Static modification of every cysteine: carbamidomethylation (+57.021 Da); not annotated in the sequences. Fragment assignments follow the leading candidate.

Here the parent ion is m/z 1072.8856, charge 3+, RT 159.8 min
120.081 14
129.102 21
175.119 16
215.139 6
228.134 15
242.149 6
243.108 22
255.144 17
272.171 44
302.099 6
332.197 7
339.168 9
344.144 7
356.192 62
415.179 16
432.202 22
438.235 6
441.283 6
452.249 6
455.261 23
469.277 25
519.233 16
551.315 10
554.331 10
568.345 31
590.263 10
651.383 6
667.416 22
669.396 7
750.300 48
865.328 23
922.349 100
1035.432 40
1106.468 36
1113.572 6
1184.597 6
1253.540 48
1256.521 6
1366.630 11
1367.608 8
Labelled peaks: 175.12: y1+ +R, 272.17: y2+ +P, 432.20: y3+ +C, 519.23: y4+ +S, 750.30: y6+ +CA, 865.33: y7+ +D, 922.35: y8+ +G, 1035.43: y9+ +I, 1106.47: y10+ +A, 1253.54: y11+ +F, 1366.63: y12+ +I, 228.13: b2+ +IN, 356.19: b3+ +Q, 469.28: b4+ +L, 568.35: b5+ +V, 667.42: b6+ +V, 255.14: y2-NH3+, 415.18: y3-NH3+, 339.17: b3-NH3+, 452.25: b4-NH3+, 551.32: b5-NH3+, 441.28: a4+, 215.14: internal TL, 242.15: internal QL, 243.11: internal NQ, 302.10: internal DDA, 332.20: internal AIF, 344.14: internal LDD, 455.26: internal NQLV, 120.08: F immonium
Proposed sequence: INQLVVKPTLQTTLDDAIFAIGDCASCPR - 99%
PTMs: only the fixed ones | Elemental formula: C139H230N38O45S2 | Error: +1.0 ppm | Bond coverage: 16 of 28 | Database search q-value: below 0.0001 | Measured neutral mass: 3215.635 Da | Order not fixed by the main ion series: I1-N2, K7-A17, C24-A25

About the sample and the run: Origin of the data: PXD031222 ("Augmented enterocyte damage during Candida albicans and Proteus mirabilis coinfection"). Organisms in this study: Candida albicans and Proteus mirabilis HI4320. Sample conditions: strain: HI4320; medium: KBM cell culture medium; treatment: none (unconditioned medium); time: 5 h. The peptides come from proteins digested with trypsin. Instrument | Q Exactive HF.